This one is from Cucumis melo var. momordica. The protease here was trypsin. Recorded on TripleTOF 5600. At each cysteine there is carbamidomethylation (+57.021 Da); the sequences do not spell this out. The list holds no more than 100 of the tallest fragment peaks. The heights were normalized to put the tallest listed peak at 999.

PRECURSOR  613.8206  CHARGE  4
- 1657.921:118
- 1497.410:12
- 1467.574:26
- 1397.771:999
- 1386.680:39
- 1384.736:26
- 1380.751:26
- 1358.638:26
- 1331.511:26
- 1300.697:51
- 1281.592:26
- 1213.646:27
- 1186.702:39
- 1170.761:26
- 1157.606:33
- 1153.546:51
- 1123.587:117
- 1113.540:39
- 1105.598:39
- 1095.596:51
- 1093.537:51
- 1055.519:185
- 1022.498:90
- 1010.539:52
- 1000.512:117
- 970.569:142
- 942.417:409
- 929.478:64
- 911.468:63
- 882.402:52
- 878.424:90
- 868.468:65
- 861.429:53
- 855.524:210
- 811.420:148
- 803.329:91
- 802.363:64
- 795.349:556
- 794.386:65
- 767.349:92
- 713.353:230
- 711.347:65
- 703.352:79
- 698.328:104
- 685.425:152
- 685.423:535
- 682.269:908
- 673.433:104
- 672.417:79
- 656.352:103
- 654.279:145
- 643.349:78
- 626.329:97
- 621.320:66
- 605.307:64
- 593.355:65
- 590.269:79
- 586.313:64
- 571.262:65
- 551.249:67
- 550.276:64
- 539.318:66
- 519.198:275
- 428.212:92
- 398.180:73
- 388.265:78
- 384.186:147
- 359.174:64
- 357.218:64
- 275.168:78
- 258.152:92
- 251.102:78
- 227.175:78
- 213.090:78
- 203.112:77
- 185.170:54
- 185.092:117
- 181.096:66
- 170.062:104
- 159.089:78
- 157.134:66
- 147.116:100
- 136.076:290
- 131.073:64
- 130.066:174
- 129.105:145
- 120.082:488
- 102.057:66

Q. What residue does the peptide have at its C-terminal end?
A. The residue is lysine (K).

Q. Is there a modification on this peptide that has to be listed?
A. Yes, the following: oxidation on M4.

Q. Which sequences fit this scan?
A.
  HFSM[Oxidation]YIFLPDSKDGLPSLIQK, probability 0.99

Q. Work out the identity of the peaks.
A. y2 275.168, y6 685.425, y8 855.524, y9 970.569, y11²⁺ 593.355, y12 1300.697, y13 1397.771, y15 1657.921, b4 519.198, b5 682.269, b6 795.349, b6²⁺ 398.180, b7 942.417, b8 1055.519, y13-NH3 1380.751, b4-H2O²⁺ 251.102, b7-CH4SO 878.424, internal PS 185.092, internal PD 213.090, internal LI 227.175, internal PDSK 428.212, internal PSLIQ 539.318, internal M[Oxidation]YIF 571.262, imm F 120.082, imm Y 136.076

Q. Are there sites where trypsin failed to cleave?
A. 1 skipped, after K12.

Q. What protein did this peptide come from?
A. Serpin-ZX (E6C27_scaffold82G006250, A0A5A7VDL5), residues 233 to 253.

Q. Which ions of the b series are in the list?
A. b4, b5, b6, b7 and b8.